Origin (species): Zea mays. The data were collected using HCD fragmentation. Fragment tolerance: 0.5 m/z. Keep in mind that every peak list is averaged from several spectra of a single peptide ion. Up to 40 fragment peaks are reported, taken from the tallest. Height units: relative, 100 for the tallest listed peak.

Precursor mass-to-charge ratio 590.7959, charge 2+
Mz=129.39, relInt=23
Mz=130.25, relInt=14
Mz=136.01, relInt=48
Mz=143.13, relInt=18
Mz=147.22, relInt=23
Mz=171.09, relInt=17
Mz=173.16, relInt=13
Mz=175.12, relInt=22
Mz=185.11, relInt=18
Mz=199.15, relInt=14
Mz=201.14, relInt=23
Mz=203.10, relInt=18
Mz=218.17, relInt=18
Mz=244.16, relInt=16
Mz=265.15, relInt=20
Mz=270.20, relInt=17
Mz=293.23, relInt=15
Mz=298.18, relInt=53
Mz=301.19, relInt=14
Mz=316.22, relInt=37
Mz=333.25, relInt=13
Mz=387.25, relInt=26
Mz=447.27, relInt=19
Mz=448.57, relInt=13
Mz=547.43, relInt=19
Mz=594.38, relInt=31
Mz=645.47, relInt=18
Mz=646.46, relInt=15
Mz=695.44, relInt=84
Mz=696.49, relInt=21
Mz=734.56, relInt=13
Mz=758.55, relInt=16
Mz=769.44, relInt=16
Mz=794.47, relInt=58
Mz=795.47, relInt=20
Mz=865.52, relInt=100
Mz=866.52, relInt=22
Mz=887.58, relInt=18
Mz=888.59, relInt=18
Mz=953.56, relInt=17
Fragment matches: y1 147.22 | y2 218.17 | y3 333.25 | y4 447.27 | y5 594.38 | y6 695.44 | y7 794.47 | y8 865.52 | b2 203.10 | b3 316.22 | b4 387.25 | b7 734.56 | y2-NH3 201.14 | b2-H2O 185.11 | a2 175.12 | y6 iso1 696.49 | y7 iso1 795.47 | y8 iso1 866.52
Putative peptide: DSIAVTFNDAK (confidence 0.99)
Molecular formula: C51H81N13O19; Order not fixed by the main ion series: D1-S2